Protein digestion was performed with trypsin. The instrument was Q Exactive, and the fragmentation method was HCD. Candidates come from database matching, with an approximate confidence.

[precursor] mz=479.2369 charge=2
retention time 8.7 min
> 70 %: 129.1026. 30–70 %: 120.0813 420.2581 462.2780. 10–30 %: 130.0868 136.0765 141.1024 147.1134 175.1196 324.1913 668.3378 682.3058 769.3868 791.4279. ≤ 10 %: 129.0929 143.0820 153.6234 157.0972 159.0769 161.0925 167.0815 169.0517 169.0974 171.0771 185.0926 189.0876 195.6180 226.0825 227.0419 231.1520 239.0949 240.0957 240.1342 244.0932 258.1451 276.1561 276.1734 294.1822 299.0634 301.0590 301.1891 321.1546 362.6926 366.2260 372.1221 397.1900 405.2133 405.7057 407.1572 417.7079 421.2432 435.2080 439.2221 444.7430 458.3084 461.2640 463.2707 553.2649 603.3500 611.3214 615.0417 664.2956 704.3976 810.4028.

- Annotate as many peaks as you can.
  y1 +K at 147.1134, y2 +E at 276.1561, y3 +Y at 439.2221, y4 +N at 553.2649, y5 +E at 682.3058, y6 +K at 810.4028, y6^2+ at 405.7057, b2 +FK at 276.1734, b3 +E at 405.2133, y1-18 at 129.1026, y1-17 at 130.0868, y2-18 at 258.1451, y5-18 at 664.2956, y6-17^2+ at 397.1900, ENY internal at 407.1572, F immonium at 120.0813, Y immonium at 136.0765

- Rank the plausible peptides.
  FKENYEK - very strong, 99%